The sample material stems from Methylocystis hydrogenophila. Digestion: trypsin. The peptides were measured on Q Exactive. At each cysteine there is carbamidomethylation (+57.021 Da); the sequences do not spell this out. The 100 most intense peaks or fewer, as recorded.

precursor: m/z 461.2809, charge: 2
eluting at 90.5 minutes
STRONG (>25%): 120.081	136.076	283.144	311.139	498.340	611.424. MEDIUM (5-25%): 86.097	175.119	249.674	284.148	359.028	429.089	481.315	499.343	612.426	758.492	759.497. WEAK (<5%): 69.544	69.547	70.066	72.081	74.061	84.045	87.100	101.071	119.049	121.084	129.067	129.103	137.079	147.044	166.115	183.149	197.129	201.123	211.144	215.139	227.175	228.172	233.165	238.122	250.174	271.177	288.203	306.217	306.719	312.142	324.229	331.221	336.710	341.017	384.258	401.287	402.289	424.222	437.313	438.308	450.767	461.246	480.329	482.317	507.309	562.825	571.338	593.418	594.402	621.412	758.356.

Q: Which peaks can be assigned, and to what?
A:
| m/z | ion |
|---|---|
| 175.12 | y1 +R |
| 288.20 | y2 +L |
| 401.29 | y3 +I |
| 498.34 | y4 +P |
| 249.67 | y4^2 |
| 611.42 | y5 +L |
| 306.22 | y5^2 |
| 758.49 | y6 +F |
| 311.14 | b2 +YF |
| 424.22 | b3 +L |
| 271.18 | y2-17 |
| 384.26 | y3-17 |
| 480.33 | y4-18 |
| 481.32 | y4-17 |
| 594.40 | y5-17 |
| 283.14 | a2 |
| 183.15 | int LP-28 |
| 211.14 | int LP |
| 227.18 | int IL |
| 324.23 | int LPI |
| 437.31 | int LPIL |
| 70.07 | immonium P |
| 86.10 | immonium L/I |
| 120.08 | immonium F |
| 136.08 | immonium Y |
| 87.10 | immonium L/I 13C |
| 121.08 | immonium F 13C |
| 137.08 | immonium Y 13C |
| 250.17 | y4^2 13C |
| 284.15 | a2 13C |
| 306.72 | y5^2 13C |
| 312.14 | b2 13C |
| 402.29 | y3 13C |
| 482.32 | y4-17 13C |
| 499.34 | y4 13C |
| 612.43 | y5 13C |
| 759.50 | y6 13C |

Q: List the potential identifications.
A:
1) YFLPILR, probability 99%

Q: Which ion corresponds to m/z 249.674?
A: What appears at m/z 249.674 is y4^2, namely the last 4 residues (PILR), charge 2+.

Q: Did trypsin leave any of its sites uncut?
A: No, none.